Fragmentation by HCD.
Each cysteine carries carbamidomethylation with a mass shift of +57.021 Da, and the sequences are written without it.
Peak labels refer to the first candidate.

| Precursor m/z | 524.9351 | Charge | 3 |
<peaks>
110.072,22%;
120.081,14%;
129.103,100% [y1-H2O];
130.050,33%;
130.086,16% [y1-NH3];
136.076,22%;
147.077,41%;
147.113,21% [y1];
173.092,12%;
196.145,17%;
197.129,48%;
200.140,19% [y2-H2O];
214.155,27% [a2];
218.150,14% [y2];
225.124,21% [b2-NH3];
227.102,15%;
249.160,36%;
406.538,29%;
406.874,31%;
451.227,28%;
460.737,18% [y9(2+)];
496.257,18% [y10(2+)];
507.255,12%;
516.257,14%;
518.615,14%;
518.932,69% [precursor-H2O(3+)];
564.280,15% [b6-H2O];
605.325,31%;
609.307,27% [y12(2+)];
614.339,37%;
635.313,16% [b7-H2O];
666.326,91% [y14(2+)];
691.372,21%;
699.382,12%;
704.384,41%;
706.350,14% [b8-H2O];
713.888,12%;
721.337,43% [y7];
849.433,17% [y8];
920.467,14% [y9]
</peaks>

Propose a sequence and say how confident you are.
1. QLGGPEAAKSDETAAK | 99%

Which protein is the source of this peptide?
Heat shock protein beta-1 (HSPB1, P04792), residues 190 to 205.

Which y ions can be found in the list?
y1, y2, y7, y8, y9, y10, y12 and y14.